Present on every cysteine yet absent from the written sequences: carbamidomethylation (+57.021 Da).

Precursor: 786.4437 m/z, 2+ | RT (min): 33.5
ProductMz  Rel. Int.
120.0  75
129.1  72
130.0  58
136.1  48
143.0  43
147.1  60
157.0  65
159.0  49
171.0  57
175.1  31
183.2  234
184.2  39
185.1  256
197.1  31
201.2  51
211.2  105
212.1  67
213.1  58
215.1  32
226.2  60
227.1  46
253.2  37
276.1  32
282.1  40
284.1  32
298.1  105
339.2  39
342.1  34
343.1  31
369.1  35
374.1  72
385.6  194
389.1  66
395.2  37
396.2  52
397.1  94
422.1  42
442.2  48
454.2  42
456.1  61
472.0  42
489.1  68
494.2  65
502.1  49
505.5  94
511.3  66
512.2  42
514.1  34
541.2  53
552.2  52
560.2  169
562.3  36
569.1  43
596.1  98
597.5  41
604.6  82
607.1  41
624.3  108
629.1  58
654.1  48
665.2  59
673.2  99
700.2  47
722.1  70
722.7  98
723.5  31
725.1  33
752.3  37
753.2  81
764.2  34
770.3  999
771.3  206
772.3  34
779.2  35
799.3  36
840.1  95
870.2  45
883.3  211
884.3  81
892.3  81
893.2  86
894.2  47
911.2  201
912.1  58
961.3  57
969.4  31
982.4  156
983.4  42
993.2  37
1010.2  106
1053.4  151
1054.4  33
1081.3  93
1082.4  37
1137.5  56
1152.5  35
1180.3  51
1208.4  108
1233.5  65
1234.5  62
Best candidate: GAPIGGNILNYLLEK
Confidence in the match: fairly confident
Next best: nothing close
Modified residues: none
Elemental formula: C72H118N18O21
Theoretical neutral mass: 1570.8719 Da
Intensity explained: 8%
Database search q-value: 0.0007
Precursor neutral mass: 1570.873 Da
Order not shown by the fragments: G1-A2, G6-I8, L9-L13
Peak annotations: 136.1 immonium Y | 147.1 y1+ | 226.2 b3+ | 276.1 y2+ | 339.2 b4+ | 396.2 b5+ | 722.7 y13++ | 892.3 y7+ | 1053.4 b11-NH3+ | 1054.4 b11-NH3+ isotope

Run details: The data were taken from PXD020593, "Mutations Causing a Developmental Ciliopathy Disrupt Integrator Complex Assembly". The study's record names Drosophila melanogaster and Homo sapiens. Sample conditions: strain: S2. The digest was prepared with trypsin. Which instrument? Orbitrap Fusion. Fragment masses are of low resolution, good to about 0.5 m/z.